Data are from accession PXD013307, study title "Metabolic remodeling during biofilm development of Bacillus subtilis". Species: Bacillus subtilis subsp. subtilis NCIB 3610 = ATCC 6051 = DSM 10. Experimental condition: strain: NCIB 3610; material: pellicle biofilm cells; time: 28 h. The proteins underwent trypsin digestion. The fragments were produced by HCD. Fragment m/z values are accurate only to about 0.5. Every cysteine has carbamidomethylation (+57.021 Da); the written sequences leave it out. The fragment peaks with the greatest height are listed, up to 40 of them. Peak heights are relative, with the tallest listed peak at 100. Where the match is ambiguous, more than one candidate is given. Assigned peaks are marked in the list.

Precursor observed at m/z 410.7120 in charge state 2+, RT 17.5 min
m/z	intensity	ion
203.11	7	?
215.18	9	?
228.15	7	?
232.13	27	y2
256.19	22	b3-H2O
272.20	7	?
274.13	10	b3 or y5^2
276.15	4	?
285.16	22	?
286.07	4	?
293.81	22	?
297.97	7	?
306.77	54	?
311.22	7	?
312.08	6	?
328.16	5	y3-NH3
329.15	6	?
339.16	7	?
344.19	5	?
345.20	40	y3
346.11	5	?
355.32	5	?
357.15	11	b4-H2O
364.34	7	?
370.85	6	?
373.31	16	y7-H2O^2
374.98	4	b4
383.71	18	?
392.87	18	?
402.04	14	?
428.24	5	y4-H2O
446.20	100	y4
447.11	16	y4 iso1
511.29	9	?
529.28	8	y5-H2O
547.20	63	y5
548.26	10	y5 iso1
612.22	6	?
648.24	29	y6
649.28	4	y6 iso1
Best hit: GDTTTIGR
P(correct): 0.99
Chemical formula: C32H57N11O14; Calculated mass: 819.4086 Da; Mass error: +1.0 ppm; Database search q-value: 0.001; Source protein: Aspartokinase 1 (dapG, Q04795); Residues: 148-155; Precursor neutral mass: 819.409 Da; Order not fixed by the main ion series: G1-D2, G7-R8